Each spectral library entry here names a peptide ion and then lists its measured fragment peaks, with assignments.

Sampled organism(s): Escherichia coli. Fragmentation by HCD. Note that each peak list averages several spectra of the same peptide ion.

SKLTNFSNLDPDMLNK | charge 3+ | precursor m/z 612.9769
129.066  38
129.102  81 y1-H2O
130.065  8
130.086  14 y1-NH3
136.076  32
143.118  7
147.113  24 y1
159.092  6
171.113  7
175.119  15
183.113  8
183.149  8
185.055  6
185.092  8
185.165  10
186.087  12
187.144  6 internal LT-CO
197.129  5 internal LT-H2O
198.124  6 b2-H2O
200.139  12
201.123  9 internal LD-CO
202.082  13 internal SN
209.092  5
210.025  13
211.108  6
213.159  12
215.139  6 internal LT
216.098  6 internal TN
216.134  19 b2
226.118  14
229.118  12 internal LD
234.123  8 internal NF-CO
242.077  6
244.129  8 y2-NH3
244.166  34
247.075  4 internal DM
247.107  13
258.108  19
261.155  34 y2
262.119  12 internal NF
270.144  6
311.207  9 b3-H2O
328.114  8 internal DPD
329.184  5 internal LTN
329.219  8 b3
339.203  8
344.127  25 internal PDM
359.183  30 y6^2
371.229  6
374.239  13 y3
429.215  9
430.199  6 internal SNLD
430.266  9 b4
457.212  7 internal PDML
505.279  25 y4
527.286  11 b5-NH3
544.307  7 b5
554.227  5
571.254  6 internal PDMLN
620.305  18 y5
625.329  7
691.379  8 b6
700.334  6 y6-NH3
717.356  100 y6
731.403  13
778.399  9
832.383  16 y7
853.444  9
875.430  6
892.450  18 b8
914.492  6
945.466  9 y8
Probability correct: 99%